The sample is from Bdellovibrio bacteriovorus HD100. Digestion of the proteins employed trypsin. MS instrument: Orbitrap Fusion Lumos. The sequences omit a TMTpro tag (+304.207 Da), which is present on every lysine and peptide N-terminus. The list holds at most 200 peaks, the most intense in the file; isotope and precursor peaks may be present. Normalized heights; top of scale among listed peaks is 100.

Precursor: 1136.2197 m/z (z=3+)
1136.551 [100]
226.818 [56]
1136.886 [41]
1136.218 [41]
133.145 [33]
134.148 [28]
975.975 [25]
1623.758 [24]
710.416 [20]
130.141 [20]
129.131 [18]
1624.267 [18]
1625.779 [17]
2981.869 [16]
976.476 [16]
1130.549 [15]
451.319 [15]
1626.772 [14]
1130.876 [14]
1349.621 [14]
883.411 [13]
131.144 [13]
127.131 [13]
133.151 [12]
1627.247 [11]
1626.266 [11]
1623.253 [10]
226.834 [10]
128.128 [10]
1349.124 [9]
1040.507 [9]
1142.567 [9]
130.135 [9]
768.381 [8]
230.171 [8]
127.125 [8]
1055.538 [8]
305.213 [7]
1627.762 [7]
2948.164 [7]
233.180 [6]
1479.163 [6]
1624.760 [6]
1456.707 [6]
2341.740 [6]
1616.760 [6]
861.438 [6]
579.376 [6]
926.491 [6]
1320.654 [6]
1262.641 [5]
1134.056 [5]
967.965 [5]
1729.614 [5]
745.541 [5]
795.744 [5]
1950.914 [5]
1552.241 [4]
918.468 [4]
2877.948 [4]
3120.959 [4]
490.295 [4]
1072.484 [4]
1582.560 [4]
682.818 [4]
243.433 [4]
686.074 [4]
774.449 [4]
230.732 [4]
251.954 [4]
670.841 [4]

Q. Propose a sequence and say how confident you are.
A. GQYDDVNRENLLNDQWSETDMQK
How sure: secure

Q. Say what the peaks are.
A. 127.13 (tag reporter); 127.13 (tag reporter); 128.13 (tag reporter); 129.13 (tag reporter); 130.14 (tag reporter); 130.14 (tag reporter); 131.14 (tag reporter); 133.15 (tag reporter); 133.15 (tag reporter); 134.15 (tag reporter); 305.21 (whole tag); 451.32 (y1); 490.30 (b2); 579.38 (y2); 682.82 (b9-17^2); 710.42 (y3); 768.38 (b4); 861.44 (b12^2); 883.41 (b5); 918.47 (b13^2); 926.49 (y5); 975.98 (b14^2); 976.48 (b14^2 13C); 1055.54 (y6); 1130.55 (precursor-17^3); 1130.88 (precursor-17^3 13C); 1136.22 (precursor^3); 1136.55 (precursor^3 13C); 1136.89 (precursor^3 13C2); 1142.57 (y7); 1262.64 (y18^2); 1349.12 (b20^2); 1349.62 (b20^2 13C); 1456.71 (y9); 1950.91 (b14)

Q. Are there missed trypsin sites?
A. Yes, 1; the enzyme did not cut after R8.

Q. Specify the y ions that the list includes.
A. y1, y2, y3, y5, y6, y7, y9 and y18.

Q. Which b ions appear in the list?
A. b2, b4, b5, b12, b13, b14 and b20.